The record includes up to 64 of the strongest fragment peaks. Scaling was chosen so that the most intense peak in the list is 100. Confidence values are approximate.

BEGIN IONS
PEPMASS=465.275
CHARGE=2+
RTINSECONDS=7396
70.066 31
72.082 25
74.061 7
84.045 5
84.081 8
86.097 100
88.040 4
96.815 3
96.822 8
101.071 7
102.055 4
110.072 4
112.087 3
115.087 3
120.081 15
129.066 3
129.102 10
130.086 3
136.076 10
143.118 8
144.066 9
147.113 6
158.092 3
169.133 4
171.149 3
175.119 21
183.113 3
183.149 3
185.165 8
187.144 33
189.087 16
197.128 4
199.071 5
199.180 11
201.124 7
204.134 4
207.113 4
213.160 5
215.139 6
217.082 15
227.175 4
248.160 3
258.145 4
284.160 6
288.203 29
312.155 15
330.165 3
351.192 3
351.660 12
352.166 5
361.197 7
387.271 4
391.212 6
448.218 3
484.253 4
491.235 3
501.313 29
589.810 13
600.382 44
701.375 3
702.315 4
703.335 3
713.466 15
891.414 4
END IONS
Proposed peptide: DTIVNVLR
Confidence: 99%
Other possibilities: none in contention
PTMs: none
Elemental formula: C40H72N12O13
Theoretical neutral mass: 928.5342 Da
Matched intensity: 60%
Measured neutral mass: 928.535 Da
Explained peaks: 72.082 V immonium, 74.061 T immonium, 86.097 L/I immonium, 88.040 a1, 112.087 R-NH3 immonium, 158.092 y1-NH3, 175.119 y1, 185.165 internal IV-CO, 187.144 internal TI-CO, 189.087 a2, 197.128 internal TI-H2O, 199.071 b2-H2O, 213.160 internal IV, 215.139 internal TI, 217.082 b2, 288.203 y2, 312.155 b3-H2O, 330.165 b3, 387.271 y3, 501.313 y4, 600.382 y5, 713.466 y6

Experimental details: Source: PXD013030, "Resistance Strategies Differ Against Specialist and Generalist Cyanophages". Enzyme used for proteolysis: trypsin. The instrument was Q Exactive, and the fragmentation method was HCD.